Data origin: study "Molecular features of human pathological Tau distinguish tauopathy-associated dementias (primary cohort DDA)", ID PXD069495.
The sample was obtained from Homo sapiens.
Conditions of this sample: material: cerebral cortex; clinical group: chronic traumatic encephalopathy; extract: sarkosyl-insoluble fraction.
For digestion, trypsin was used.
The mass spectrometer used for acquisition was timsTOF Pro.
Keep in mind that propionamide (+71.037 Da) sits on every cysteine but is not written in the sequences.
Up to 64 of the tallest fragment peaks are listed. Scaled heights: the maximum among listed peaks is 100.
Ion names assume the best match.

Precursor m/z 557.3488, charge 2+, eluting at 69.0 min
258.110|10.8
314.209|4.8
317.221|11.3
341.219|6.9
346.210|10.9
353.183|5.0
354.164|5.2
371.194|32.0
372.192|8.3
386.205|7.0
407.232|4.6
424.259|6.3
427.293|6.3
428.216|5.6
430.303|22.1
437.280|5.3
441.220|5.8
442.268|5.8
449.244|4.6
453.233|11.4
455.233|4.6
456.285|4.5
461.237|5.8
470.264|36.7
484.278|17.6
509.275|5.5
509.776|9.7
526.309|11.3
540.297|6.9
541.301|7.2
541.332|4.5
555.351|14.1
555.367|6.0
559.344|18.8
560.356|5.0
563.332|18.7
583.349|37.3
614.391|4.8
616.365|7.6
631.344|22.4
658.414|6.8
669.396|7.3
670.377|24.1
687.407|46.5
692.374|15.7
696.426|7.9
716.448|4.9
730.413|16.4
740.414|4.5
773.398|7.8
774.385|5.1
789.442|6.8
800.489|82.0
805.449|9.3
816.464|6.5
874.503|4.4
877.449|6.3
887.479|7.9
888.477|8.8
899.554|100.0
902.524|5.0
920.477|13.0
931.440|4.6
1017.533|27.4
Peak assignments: 317.22 y3 +IGK | 430.30 y4 +I | 559.34 y5 +E | 687.41 y6 +Q | 800.49 y7 +L | 899.55 y8 +V | 314.21 b3 +TIV | 427.29 b4 +L | 555.35 b5 +Q | 541.33 y5-H2O | 669.40 y6-H2O | 670.38 y6-NH3 | 341.22 int VLQ | 353.18 int LQE-H2O | 371.19 int LQE | 470.26 int VLQE | 484.28 int LQEI
Best candidate: TIVLQEIIGK, 99%
Formula: C51H92N12O15
Error: +2.3 ppm
Explained intensity: 51%
Bond coverage: 6 of 9
Protein: Activin receptor type-1B (ACVR1B, P36896)
Location: 206-215